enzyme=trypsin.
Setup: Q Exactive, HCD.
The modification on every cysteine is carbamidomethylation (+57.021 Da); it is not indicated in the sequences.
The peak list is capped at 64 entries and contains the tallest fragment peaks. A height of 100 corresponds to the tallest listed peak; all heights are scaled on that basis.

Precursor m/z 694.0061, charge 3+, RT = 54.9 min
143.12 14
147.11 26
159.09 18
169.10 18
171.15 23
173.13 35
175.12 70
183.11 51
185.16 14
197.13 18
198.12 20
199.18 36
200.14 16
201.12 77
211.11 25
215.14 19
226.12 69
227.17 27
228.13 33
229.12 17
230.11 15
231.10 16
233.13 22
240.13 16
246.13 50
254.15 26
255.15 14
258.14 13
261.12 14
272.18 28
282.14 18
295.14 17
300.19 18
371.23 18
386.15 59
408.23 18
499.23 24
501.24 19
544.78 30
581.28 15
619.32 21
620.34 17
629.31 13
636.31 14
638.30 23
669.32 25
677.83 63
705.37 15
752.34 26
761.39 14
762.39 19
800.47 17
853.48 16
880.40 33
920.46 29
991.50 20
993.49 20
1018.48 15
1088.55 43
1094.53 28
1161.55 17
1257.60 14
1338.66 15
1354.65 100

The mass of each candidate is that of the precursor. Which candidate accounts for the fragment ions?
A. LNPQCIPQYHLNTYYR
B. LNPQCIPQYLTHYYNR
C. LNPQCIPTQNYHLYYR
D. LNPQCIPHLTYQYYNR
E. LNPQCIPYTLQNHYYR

Answer: E
The b and y ions that match come to 7 for A, 7 for B, 7 for C, 6 for D and 12 for E.

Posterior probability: 99%
Annotated peaks:
175.12 y1
501.24 y3
638.30 y4
752.34 y5
880.40 y6
993.49 y7
1094.53 y8
1257.60 y9
629.31 y9++
1354.65 y10
677.83 y10++
228.13 b2
669.32 y10-NH3++
211.11 b2-NH3
200.14 a2
386.15 internal PQC
499.23 internal PQCI